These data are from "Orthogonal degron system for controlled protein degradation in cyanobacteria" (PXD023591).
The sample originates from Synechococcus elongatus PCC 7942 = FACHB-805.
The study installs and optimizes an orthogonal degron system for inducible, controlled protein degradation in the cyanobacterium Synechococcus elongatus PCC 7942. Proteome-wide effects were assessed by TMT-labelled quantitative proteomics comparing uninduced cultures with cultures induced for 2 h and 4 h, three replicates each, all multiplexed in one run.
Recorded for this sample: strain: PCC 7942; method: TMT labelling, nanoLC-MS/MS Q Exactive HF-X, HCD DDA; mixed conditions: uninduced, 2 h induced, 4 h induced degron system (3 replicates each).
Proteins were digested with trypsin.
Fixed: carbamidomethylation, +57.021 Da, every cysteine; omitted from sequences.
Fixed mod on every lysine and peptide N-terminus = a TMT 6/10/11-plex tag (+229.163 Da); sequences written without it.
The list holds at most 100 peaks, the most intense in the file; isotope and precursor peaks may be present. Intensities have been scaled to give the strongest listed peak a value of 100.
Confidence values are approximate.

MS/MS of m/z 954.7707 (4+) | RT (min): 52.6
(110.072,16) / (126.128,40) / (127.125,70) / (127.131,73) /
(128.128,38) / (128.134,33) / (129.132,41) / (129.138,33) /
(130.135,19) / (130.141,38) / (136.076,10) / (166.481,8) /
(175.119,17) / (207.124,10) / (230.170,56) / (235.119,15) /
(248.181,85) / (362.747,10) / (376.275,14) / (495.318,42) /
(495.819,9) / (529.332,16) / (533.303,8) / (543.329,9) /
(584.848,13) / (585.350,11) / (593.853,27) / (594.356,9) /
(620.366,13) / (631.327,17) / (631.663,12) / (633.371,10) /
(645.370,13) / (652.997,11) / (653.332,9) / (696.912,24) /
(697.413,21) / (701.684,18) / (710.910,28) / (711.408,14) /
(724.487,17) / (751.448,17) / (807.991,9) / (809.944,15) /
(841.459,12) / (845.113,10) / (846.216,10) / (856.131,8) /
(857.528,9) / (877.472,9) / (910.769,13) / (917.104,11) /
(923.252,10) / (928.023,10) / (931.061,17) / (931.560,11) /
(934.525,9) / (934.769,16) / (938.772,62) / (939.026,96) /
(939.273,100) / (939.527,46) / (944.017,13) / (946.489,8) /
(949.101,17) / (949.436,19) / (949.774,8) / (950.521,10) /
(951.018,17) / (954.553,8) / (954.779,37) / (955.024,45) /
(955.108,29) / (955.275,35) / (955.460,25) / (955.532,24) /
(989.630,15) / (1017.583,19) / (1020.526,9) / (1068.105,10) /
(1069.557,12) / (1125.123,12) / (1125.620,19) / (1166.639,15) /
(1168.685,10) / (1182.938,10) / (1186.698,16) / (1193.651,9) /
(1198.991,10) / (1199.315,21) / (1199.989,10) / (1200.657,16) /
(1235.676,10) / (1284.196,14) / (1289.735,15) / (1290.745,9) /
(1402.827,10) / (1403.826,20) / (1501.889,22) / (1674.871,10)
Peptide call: HKPTYTPHM[Oxidation]DTGDFVIVINADKVTVTGR, confident
Modified residues: oxidation on M9; Precursor error: -2.9 ppm; Intensity explained: 66%; Bond coverage: 15 of 27; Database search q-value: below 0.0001; Species: Synechococcus elongatus; Residues whose order the peaks leave open: H1-K2, P3-Y5, D10-D13, N19-D21, K22-V23, T24-G27
Matched peaks: 939.273 parent-CH4SO++++ iso2, 939.026 parent-CH4SO++++ iso1, 127.131 reporter ion, 127.125 reporter ion, 938.772 parent-CH4SO++++, 230.170 whole tag, 939.527 parent-CH4SO++++ iso3, 955.024 parent++++ iso1, 495.318 y7++, 129.132 reporter ion, 126.128 reporter ion, 128.128 reporter ion, 130.141 reporter ion, 954.779 parent++++, 955.275 parent++++ iso2, 128.134 reporter ion, 129.138 reporter ion, 710.910 b8++, 593.853 b6++, 955.532 parent++++ iso3, 1501.889 y12, 1125.620 y19++ iso1, 130.135 reporter ion, 701.684 b14+++, 751.448 y12++, 724.487 b2, 175.119 y1, 931.061 y15++, 110.072 immonium H, 1186.698 b6, 1289.735 y10, 989.630 y7, 711.408 b8++ iso1, 584.848 b6-H2O++, 645.370 y10++, 1125.123 y19++, 585.350 b6-H2O++ iso1, 931.560 y15++ iso1, 362.747 b2++, 633.371 b7-H2O++, 136.076 immonium Y, 1402.827 y11, 1168.685 b6-H2O, 845.113 y21+++, 950.521 parent-NH3++++, 1290.745 y10 iso1, 543.329 b5++, 877.472 y22+++, 495.819 y7++ iso1, 857.528 y14++, 807.991 y13++, 594.356 b6++ iso1, 533.303 y5